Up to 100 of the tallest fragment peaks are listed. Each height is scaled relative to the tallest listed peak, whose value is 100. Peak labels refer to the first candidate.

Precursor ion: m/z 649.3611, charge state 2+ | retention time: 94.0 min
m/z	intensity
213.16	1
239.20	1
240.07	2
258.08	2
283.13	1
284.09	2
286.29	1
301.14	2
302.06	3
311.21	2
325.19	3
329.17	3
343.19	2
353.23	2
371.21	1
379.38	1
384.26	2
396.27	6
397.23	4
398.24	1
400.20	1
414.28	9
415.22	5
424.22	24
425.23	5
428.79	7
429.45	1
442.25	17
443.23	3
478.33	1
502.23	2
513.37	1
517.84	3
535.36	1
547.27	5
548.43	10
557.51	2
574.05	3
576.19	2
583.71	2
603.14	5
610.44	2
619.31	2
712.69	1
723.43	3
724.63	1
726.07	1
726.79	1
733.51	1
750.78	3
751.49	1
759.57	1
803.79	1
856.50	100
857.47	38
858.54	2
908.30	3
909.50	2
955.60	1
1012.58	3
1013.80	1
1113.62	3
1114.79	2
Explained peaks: 547.27: y4+ | 856.50: y7+ +PIV | 428.79: y7++ | 1012.58: y9+ +GV | 1113.62: y10+ +T | 557.51: y10++ | 442.25: b5+ | 548.43: y10-H2O++ | 325.19: b4-H2O+ | 424.22: b5-H2O+ | 258.08: a3+ | 414.28: a5+ | 723.43: a8+ | 443.23: b5+ isotope | 857.47: y7+ isotope | 1114.79: y10+ isotope
Likeliest peptide: LATGVPIVYHLD
Chance of being right: 99%
Also possible: n/a
Molecular formula: C61H96N14O17 | Mass error: -0.1 ppm | Explained intensity: 71% | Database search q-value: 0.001 | Protein: Phosphoglycerate mutase (gpm1, P36623) | Species: Schizosaccharomyces pombe | Specificity: one end was not made by the enzyme

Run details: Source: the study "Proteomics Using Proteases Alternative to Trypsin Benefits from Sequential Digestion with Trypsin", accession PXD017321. The sample is from Schizosaccharomyces pombe OY26. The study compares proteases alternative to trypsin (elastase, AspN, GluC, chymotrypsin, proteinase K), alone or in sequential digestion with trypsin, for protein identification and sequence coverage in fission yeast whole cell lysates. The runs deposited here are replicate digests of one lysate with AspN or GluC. Experimental condition: strain: oy26; material: whole cell lysate; extract: in-gel digest with GluC. For digestion, Glu-C was used. Mass spectrometer LTQ Orbitrap Elite, fragmentation CID. Fragment masses are of low resolution, good to about 0.5 m/z.